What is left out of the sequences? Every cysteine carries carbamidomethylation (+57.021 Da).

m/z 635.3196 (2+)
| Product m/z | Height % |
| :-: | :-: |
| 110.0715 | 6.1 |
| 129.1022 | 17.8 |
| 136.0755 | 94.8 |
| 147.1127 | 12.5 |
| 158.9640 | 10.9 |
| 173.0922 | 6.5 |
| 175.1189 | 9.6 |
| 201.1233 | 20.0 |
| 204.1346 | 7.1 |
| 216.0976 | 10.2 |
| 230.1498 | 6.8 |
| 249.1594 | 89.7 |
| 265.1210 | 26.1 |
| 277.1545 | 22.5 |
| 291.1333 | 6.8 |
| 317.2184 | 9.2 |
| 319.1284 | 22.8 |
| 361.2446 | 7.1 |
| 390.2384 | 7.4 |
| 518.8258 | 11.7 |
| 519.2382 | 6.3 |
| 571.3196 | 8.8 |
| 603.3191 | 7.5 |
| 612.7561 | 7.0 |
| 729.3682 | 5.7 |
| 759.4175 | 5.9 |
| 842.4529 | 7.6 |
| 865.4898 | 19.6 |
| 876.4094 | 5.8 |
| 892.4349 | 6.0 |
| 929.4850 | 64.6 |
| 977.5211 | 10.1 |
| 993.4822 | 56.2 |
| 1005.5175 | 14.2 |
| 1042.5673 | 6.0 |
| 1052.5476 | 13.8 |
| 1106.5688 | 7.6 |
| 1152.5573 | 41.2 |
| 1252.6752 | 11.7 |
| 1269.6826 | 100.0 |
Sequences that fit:
  YLSM[+15.9949]RPQIM[+15.9949]V (0.99)
Molecular formula: C55H92N14O16S2
Calculated monoisotopic mass: 1268.6257 Da
Share of listed intensity explained: 59%
Protein match: Threonine--tRNA ligase (thrS, A0A2K5AS97)
Organism: Candidatus Nitrosocaldus
Residues the ladder does not order: S3-M4, P6-Q7
Peak identities: 136.0755 (immonium Y); 249.1594 (a2); 929.4850 (y8-CH4SO); 993.4822 (y8); 1152.5573 (b9); 265.1210 (y2); 277.1545 (b2); 201.1233 (y2-CH4SO); 1005.5175 (b8); 977.5211 (a8); 842.4529 (y7-CH4SO); 1106.5688 (y9); 603.3191 (y5); 892.4349 (b7); 1042.5673 (y9-CH4SO); 759.4175 (y6)

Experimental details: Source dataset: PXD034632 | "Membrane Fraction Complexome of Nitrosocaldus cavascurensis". The sample analysed here came from Candidatus Nitrosocaldus cavascurensis. Experimental condition: material: cell membrane fraction; medium: freshwater medium with 1 mM ammonium chloride and 1 mM pyruvate; setting: bioreactor batch culture at 68 °C, pH 7.0; extract: n-dodecyl-beta-D-maltoside solubilized membrane proteins, blue-native PAGE gel bands. Protein digestion was performed with trypsin. The experiment used Q Exactive HF as its mass spectrometer. Charge deconvolution was applied to those fragments whose charge was readable.